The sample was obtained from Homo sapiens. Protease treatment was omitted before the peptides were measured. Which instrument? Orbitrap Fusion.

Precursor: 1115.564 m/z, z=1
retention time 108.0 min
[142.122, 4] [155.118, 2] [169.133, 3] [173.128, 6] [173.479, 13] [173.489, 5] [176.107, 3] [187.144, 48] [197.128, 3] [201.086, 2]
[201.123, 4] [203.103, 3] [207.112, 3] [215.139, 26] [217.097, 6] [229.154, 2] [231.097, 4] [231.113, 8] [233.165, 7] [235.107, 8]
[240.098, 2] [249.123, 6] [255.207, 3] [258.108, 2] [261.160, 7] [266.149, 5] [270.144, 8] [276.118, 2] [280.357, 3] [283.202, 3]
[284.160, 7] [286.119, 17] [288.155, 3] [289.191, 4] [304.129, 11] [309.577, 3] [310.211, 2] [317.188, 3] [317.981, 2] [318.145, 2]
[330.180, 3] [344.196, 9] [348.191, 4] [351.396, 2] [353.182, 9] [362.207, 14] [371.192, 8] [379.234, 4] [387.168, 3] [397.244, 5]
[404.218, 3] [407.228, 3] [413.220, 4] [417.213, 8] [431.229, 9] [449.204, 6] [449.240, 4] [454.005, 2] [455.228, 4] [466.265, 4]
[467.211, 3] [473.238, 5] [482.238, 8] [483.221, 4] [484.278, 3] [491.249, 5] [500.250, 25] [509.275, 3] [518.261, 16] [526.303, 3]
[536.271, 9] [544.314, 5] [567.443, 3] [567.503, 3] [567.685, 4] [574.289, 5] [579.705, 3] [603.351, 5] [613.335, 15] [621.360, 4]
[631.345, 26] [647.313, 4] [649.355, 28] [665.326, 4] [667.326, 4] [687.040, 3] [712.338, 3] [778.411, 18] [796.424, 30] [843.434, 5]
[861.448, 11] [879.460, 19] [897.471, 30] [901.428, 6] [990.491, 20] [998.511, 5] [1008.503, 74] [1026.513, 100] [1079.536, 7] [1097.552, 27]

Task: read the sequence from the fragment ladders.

A neutral mass of 1114.557 Da follows from the precursor at m/z 1115.564 with charge 1+.

The y ladder begins at 19.018 (water plus a proton) and is read from the C-terminus:
y ion 467.211: +448.193 = a gap, not read here
y ion 667.326: +200.115 = a gap (could be L/I + S, or T + V, in either order)
y ion 901.428: +234.102 = a gap (could be A + Y, or F + S, or H + P, in either order)
From the last y ion to the whole peptide (MH+): 214.14 = a gap (could be L/I + T, in either order)

b series, N-terminal end first, starting from the mass of a proton (1.007):
b2 215.139: +214.132 = a gap (could be L/I + T, in either order)
b3 362.207: +147.068 = F
b4 449.240: +87.033 = S
b5 536.271: +87.031 = S
b6 649.355: +113.084 = L/I
b7 796.424: +147.069 = F
b8 897.471: +101.047 = T
b9 1026.513: +129.042 = E
From the last b ion up to MH+ less water: 71.04 = A

Result: [gap 214.132]FSSLFTEA, incomplete where a mass is shown. Leu and Ile weigh the same, so both are written L.

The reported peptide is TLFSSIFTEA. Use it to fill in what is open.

- TL: calculated 214.132, observed 214.132
The peptide's calculated mass is 1114.555 Da.

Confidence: secure, 99%
Annotated peaks:
1026.513,b9
1008.503,b9-H2O
187.144,a2
796.424,b7
897.471,b8
649.355,b6
1097.552,precursor-H2O
215.139,b2
631.345,b6-H2O
879.460,b8-H2O
778.411,b7-H2O
518.261,b5-H2O
362.207,b3
536.271,b5
231.113,int FT-H2O
235.107,int FS
270.144,int SSI-H2O
261.160,int LF
233.165,int LF-CO
249.123,int FT
173.128,int SI-CO
901.428,y8
449.204,y4-H2O
217.097,int FS-H2O
491.249,int IFTE
201.123,int SI
621.360,a6
348.191,int LFS
449.240,b4
231.097,int TE
667.326,y6
207.112,int FS-CO
288.155,int SSI
330.180,int LFS-H2O
203.103,int TE-CO
467.211,y4
201.086,y2-H2O